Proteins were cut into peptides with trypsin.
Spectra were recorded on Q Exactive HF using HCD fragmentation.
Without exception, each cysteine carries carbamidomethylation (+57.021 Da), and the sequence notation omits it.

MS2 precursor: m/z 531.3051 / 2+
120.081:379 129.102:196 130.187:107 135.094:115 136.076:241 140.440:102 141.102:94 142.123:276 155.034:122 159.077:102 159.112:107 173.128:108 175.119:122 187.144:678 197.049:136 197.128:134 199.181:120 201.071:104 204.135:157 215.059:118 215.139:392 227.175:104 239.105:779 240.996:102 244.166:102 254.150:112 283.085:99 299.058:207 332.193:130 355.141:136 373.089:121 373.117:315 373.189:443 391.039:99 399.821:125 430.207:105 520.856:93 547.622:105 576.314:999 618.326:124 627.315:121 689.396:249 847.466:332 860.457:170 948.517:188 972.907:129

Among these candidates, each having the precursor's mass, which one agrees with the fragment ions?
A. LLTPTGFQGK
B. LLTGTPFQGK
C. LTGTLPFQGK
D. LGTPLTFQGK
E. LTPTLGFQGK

C, which is LTGTLPFQGK. How many b and y ions match? 4 for A, 5 for B, 7 for C, 3 for D and 5 for E.

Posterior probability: 0.99
Peaks accounted for: y2 at 204.14 | y3 at 332.19 | y5 at 576.31 | y6 at 689.40 | y8 at 847.47 | y9 at 948.52 | b2 at 215.14 | y1-H2O at 129.10 | b2-H2O at 197.13 | b3-H2O at 254.15 | a2 at 187.14 | a3 at 244.17 | int TG at 159.08 | int PFQ at 373.19 | int PFQG at 430.21 | imm. F at 120.08